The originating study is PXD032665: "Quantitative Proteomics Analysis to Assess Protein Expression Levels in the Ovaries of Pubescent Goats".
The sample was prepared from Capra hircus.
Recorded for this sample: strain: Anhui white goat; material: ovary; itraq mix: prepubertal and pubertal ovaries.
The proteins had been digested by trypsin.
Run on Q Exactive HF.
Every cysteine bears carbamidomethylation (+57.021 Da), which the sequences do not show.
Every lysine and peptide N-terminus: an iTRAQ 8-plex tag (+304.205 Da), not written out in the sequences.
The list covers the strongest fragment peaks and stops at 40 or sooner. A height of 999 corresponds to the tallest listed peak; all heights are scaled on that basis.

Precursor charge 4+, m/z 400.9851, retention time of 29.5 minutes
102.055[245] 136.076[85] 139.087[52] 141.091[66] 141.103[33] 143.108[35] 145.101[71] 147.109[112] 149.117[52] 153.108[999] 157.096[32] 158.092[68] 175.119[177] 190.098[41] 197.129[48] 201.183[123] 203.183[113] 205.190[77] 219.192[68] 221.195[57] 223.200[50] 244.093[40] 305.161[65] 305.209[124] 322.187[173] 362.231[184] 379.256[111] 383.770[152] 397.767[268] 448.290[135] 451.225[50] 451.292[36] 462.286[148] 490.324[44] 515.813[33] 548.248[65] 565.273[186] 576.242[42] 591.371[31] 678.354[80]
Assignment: GKELNEFR
Estimated confidence: almost certain, 99%
Modified residues: only the fixed ones; Calculated monoisotopic mass: 1599.9194 Da; Precursor mass error: -5.1 ppm; Explained intensity: 40%; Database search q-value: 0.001; Protein: Prefoldin subunit 2 (PFDN2, A0A452FKK3); Measured neutral mass: 1599.911 Da; Order not fixed by the main ion series: none
Marked peaks:
immonium E	102.06
y1-17	158.09
y1	175.12
y2-17	305.16
intact tag	305.21
y2	322.19
b1	362.23
b2(2+)	397.77
y3	451.23
b3(2+)	462.29
y4-17	548.25
y4	565.27
y5	678.35